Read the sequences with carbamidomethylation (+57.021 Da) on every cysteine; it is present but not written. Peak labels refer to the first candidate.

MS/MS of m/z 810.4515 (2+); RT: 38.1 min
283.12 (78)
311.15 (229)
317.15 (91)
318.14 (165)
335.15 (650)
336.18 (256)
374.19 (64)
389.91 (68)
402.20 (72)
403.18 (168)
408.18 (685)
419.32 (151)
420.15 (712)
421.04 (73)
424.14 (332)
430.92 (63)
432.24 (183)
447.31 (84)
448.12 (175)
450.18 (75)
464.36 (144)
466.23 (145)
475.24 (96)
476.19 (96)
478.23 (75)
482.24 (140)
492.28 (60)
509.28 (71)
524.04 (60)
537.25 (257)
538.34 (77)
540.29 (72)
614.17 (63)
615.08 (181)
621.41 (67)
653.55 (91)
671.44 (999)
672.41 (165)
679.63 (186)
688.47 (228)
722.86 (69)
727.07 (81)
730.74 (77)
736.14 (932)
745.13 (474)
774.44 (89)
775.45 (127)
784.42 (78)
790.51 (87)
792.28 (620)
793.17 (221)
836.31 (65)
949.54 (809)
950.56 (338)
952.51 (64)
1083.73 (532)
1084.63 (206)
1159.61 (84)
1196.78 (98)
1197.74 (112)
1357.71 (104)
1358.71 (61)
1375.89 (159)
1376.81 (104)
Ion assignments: 671.44 -> y6, 949.54 -> b8, 1083.73 -> y10, 950.56 -> b8 13C, 424.14 -> b3, 537.25 -> b4, 311.15 -> b2, 1084.63 -> y10 13C, 672.41 -> y6 13C, 1375.89 -> b12, 1376.81 -> b12 13C, 1357.71 -> b12-H2O, 1196.78 -> y11, 653.55 -> y6-H2O, 1159.61 -> b10, 283.12 -> a2, 784.42 -> y7, 538.34 -> b4 13C, 509.28 -> a4, 836.31 -> b7, 1358.71 -> b12-H2O 13C
Peptide call: YFILPDSLPLDTLL
Estimated confidence: high
PTMs: none; Explained intensity: 37%; Cleavages seen: 7 of 13; Protein: Small nuclear ribonucleoprotein Sm D1 (SNRPD1, P62314); Observed mass: 1618.888 Da

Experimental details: The sample was sourced from Homo sapiens. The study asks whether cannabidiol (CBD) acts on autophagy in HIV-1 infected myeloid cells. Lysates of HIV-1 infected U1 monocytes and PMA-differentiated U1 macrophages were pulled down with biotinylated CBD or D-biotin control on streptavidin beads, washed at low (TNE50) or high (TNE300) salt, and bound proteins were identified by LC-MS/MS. Sample details: strain: U1 (HIV-1 infected promonocytic cell line); material: cell lysate, monocytes; treatment: D-biotin (control bait); extract: streptavidin pull-down, low salt wash (TNE50 + 0.1% NP40). The proteins underwent trypsin digestion. Fragmentation: CID; instrument: Orbitrap Fusion. The fragment scans are low resolution (about ±0.5 m/z).